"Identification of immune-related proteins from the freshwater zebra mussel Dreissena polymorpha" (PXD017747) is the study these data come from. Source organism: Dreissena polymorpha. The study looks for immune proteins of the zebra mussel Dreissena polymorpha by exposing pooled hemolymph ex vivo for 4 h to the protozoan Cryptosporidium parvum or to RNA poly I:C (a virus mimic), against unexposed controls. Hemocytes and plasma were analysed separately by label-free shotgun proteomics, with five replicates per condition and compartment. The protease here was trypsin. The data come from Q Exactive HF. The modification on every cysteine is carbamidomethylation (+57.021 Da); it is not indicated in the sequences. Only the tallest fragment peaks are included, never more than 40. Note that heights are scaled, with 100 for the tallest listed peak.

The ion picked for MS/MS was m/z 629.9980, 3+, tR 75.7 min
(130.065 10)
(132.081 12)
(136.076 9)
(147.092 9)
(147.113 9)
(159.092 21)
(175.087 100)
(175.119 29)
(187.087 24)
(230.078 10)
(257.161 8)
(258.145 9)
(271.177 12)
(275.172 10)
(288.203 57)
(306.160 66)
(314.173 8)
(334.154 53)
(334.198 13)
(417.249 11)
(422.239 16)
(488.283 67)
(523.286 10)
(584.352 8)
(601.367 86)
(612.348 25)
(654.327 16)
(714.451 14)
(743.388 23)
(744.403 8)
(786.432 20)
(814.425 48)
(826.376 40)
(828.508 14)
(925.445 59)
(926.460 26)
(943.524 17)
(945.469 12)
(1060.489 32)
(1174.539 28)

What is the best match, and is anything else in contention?
VLRNEMAMDNLLAEIR (prob. 0.99)

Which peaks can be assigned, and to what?
175.119: y1
230.078: int. DN
271.177: y2-NH3
288.203: y2
314.173: int. LAE
417.249: y3
488.283: y4
584.352: a5
601.367: y5
612.348: b5
714.451: y6
743.388: b6
786.432: a7
814.425: b7
943.524: y8
945.469: b8
1060.489: b9
1174.539: b10

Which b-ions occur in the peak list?
b5, b6, b7, b8, b9 and b10.